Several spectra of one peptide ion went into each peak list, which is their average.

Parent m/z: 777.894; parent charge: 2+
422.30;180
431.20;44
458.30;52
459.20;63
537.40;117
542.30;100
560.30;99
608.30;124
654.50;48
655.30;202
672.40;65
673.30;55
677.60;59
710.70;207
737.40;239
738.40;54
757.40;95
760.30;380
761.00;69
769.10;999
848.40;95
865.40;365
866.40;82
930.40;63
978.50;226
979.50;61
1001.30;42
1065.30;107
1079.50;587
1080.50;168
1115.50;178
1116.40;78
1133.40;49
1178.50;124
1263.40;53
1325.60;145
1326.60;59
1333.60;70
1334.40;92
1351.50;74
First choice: QTFVTLQEADFAGK
Reliability: 99%
Mods: none
Calculated mass: 1553.7726 Da
Bonds covered: 10 of 13
Source protein: Apolipoprotein B (APOB, P11682)
Location: 79-92
Stretches of unproven order: Q1-T2, F11-A12, G13-K14
Explained peaks:
422.30 → y(4)
458.30 → b(4)-H2O
459.20 → b(4)-NH3
537.40 → y(5)
560.30 → b(5)-NH3
608.30 → y(6)
654.50 → y(12)-H2O++
672.40 → b(6)-H2O
737.40 → y(7)
738.40 → y(7) 13C
769.10 → precursor-H2O++
848.40 → y(8)-NH3
865.40 → y(8)
866.40 → y(8) 13C
930.40 → b(8)-NH3
978.50 → y(9)
979.50 → y(9) 13C
1001.30 → b(9)-NH3
1079.50 → y(10)
1080.50 → y(10) 13C
1115.50 → b(10)-H2O
1133.40 → b(10)
1178.50 → y(11)
1263.40 → b(11)-NH3
1325.60 → y(12)
1326.60 → y(12) 13C
1333.60 → b(12)-H2O
1351.50 → b(12)

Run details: Sample origin: Gallus gallus. Fragmentation technique: CID. Fragment tolerance: 0.5 m/z.